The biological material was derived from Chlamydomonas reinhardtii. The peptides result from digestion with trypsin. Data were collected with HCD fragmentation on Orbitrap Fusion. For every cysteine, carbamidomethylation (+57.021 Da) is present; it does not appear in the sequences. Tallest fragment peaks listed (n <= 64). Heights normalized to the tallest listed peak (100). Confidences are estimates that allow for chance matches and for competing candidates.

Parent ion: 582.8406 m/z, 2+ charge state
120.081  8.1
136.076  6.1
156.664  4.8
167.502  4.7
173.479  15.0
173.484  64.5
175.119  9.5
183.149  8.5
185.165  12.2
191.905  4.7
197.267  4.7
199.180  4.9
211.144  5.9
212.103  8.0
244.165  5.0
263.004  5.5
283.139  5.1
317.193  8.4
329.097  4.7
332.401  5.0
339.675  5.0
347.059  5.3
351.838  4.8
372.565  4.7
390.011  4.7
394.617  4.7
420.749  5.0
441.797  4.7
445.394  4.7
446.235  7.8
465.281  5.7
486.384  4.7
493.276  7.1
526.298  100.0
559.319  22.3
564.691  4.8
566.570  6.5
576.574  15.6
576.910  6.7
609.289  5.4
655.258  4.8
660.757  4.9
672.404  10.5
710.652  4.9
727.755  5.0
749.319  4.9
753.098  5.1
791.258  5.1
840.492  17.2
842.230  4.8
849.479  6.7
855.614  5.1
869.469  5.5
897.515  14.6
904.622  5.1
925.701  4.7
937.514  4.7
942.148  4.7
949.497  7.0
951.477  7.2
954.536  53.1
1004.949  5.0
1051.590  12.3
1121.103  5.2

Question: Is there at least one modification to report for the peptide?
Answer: No.

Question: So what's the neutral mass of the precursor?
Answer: That works out to 1163.667 Da: (m/z − 1.00728) × 2.

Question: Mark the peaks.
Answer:
- y1+ +R, 175.12
- y3+ +AA, 317.19
- y4+ +E, 446.24
- y5+ +L, 559.32
- y6+ +L, 672.40
- y8+ +PA, 840.49
- y8++, 420.75
- y9+ +G, 897.52
- y10+ +G, 954.54
- y11+ +P, 1051.59
- y11++, 526.30
- b2+ +LP, 211.14
- b6+, 493.28
- y10-NH3+, 937.51
- a2+, 183.15
- a6+, 465.28
- int PGG, 212.10
- int GGPA, 283.14

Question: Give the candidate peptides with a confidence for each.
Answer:
1. LPGGPALLEAAR | almost certain